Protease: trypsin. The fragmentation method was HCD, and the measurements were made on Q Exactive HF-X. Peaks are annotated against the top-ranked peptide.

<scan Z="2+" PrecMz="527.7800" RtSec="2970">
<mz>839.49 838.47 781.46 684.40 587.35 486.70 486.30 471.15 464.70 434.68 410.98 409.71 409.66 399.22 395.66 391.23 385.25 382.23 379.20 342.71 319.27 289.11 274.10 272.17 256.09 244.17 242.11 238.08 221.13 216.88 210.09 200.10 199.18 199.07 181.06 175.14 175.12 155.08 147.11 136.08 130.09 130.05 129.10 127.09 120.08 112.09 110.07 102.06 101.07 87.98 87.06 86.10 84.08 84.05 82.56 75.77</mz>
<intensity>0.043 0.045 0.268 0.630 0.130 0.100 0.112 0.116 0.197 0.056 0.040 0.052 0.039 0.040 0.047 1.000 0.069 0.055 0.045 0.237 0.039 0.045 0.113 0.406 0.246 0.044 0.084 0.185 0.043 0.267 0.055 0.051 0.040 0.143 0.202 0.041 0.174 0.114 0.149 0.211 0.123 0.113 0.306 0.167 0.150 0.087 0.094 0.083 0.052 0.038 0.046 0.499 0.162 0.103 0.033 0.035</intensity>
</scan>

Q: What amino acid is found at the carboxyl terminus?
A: The residue is arginine (R).

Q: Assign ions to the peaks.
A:
mz,ion
684.40,y6
86.10,immonium L/I
272.17,y2
342.71,y6^2
175.12,y1
127.09,a2
155.08,b2
486.30,y4
84.05,immonium E-H2O
112.09,immonium R-NH3
242.11,b3
102.06,immonium E
385.25,y3

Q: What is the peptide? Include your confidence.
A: GPSETPTLPR
Chance of being right: 0.85
Lower-ranked matches: GPSEPTTLPR, probability 0.10
The peaks leave doubt about the order of one residue pair.

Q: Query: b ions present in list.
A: b2 and b3.